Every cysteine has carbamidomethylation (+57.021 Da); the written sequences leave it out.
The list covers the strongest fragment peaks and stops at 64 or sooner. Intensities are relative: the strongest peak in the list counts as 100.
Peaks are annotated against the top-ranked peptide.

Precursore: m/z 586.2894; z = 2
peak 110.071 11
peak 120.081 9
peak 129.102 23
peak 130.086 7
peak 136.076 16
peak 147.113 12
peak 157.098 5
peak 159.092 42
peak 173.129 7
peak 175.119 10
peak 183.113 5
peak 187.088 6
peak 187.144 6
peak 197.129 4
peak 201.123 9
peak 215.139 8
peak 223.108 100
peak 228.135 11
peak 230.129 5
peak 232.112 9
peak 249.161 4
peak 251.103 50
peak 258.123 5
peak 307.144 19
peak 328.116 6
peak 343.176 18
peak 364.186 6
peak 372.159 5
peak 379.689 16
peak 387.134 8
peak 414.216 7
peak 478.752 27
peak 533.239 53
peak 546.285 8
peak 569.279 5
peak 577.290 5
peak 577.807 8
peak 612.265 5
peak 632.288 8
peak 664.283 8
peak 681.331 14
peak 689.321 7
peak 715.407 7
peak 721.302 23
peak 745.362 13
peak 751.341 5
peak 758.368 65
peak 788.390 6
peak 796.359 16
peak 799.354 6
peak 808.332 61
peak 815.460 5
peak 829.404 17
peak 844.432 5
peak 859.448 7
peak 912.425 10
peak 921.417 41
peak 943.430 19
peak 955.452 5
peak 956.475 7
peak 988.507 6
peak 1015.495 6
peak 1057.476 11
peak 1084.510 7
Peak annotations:
y1: 147.113
y5: 546.285
y7: 758.368
y7^2: 379.689
y8: 829.404
y9: 1015.495
b2: 157.098
b3: 343.176
b4: 414.216
y1-NH3: 130.086
a2: 129.102
parent-H2O^2: 577.290
int(PDGENV): 612.265
Imm-W: 159.092
Peptide matches:
1) GVWAPDGENVK, probability 0.99
PTMs: none; Calculated mass: 1170.5669 Da; Precursor mass error: -2.3 ppm; Intensity explained: 25%; Backbone bonds with an ion: 5 of 10; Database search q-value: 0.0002
Further peaks fit a co-eluting peptide: SYLSGMPECK/2 at m/z 586.26, with b2 251.103, y2 307.144, b3 364.186, y4 533.239, y5 664.283, y6 721.302, y7 808.332, y8 921.417

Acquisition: The biological material was derived from Scophthalmus maximus. Sample details: material: liver lipid droplets; time: 48 hours post-injection; treatment: PBS injection (control). Proteins were proteolysed with trypsin. Measured on Q Exactive HF (HCD).